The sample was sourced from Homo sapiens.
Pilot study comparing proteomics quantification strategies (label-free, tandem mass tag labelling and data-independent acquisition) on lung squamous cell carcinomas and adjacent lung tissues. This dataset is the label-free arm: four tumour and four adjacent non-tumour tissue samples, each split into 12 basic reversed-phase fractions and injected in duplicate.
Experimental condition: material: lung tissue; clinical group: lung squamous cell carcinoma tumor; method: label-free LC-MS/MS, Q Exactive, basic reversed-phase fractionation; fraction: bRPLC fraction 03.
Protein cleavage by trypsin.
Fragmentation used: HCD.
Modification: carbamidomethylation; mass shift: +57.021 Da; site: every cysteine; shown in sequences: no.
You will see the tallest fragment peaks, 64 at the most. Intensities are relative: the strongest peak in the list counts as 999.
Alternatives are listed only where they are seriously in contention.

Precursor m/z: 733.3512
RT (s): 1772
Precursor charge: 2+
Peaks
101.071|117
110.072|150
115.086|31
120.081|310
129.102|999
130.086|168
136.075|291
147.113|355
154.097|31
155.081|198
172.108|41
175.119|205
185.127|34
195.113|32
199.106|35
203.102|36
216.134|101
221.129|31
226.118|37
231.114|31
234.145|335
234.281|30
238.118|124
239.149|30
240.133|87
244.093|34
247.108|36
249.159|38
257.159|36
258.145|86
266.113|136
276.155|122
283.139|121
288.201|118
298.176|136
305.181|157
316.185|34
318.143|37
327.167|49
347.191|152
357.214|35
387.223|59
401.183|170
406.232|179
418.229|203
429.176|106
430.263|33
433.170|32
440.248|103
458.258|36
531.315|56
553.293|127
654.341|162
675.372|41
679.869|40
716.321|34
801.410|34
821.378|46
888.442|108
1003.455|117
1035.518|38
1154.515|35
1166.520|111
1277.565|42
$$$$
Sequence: [Carbamyl]-KQYDSFTFTASK
Confidence in the match: secure
Next best: nothing close
PTMs: carbamylation on the N-terminus | Mass error: -0.5 ppm | Matched intensity: 55% | Cleavages seen: 11 of 11 | Organism: Homo sapiens | Observed mass: 1464.688 Da
Peak annotations:
101.071,imm. Q
120.081,imm. F
129.102,y1-H2O
130.086,y1-NH3
136.075,imm. Y
147.113,y1
172.108,b1
216.134,y2-H2O
234.145,y2
283.139,b2-NH3
305.181,y3
406.232,y4
553.293,y5
654.341,y6
801.410,y7
888.442,y8
1003.455,y9
1166.520,y10
1277.565,y11-NH3